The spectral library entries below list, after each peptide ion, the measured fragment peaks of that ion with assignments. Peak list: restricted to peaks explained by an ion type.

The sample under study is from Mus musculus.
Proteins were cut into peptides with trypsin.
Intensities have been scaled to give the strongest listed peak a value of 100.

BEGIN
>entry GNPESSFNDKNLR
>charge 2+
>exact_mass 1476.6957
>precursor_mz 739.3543
Product m/z, intensity, Annotation
155.045, 4, b2-NH3
158.092, 2, y1-NH3
172.072, 8, b2
175.119, 13, y1
199.108, 15, internal PE-CO
217.081, 3, internal ES
227.102, 24, internal PE
241.128, 2, a3
252.095, 3, b3-NH3
269.123, 4, b3
288.201, 3, y2
296.122, 3, internal PES-H2O
314.134, 8, internal PES
381.140, 6, b4-NH3
398.163, 2, b4
402.245, 4, y3
468.172, 2, b5-NH3
530.341, 13, y4
531.772, 2, y9-H2O++
540.774, 15, y9++
596.286, 4, y10-H2O++
605.301, 5, y10++
644.817, 10, y11-H2O++
653.822, 100, y11++
710.842, 4, y12++
730.341, 6, p-H2O++
730.840, 10, p-NH3++
759.414, 10, y6
906.474, 12, y7
976.475, 2, y8-NH3
993.507, 20, y8
1062.526, 2, y9-H2O
1063.508, 3, y9-NH3
1080.541, 43, y9
1209.587, 12, y10
1306.642, 12, y11
END
How sure: 0.99

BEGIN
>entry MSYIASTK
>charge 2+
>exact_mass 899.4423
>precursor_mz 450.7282
Product m/z, intensity, Annotation
104.053, 32, immonium M
129.102, 90, y1-H2O
130.086, 40, y1-NH3
136.076, 100, immonium Y
147.113, 79, y1
191.085, 14, a2
248.160, 9, y2
335.189, 9, y3
406.229, 18, y4
519.314, 13, y5
682.383, 14, y6
769.407, 27, y7
END
How sure: 0.99

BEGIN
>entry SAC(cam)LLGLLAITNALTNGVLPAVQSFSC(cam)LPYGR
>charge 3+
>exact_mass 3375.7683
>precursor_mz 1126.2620
Product m/z, intensity, Annotation
120.081, 13, immonium F
133.043, 8, immonium C(cam)
136.076, 14, immonium Y
141.102, 6, internal PA-CO
169.097, 19, internal PA
171.114, 6, internal LG
175.119, 15, y1
197.127, 6, internal IT-H2O
215.137, 6, internal IT
216.098, 7, internal TN
232.141, 6, y2
268.164, 13, internal PAV
274.124, 9, internal C(cam)L
284.196, 6, internal LLG
319.108, 15, b3
396.224, 9, internal PAVQ
432.193, 11, b4
483.254, 6, internal PAVQS
492.255, 58, y4
527.263, 6, b5-H2O
545.274, 14, b5
584.281, 12, b6-H2O
602.299, 10, b6
605.346, 12, y5
697.372, 11, b7-H2O
715.381, 22, b7
741.358, 19, y13++
765.362, 10, y6
797.906, 10, y14++
828.461, 13, b8
852.403, 20, y7
881.482, 9, b9-H2O
899.503, 24, b9
999.474, 16, y8
1012.581, 10, b10
1086.496, 36, y9
1214.562, 31, y10
1298.705, 8, b13
1313.631, 12, y11
1481.724, 100, y13
1594.820, 19, y14
END
How sure: 0.99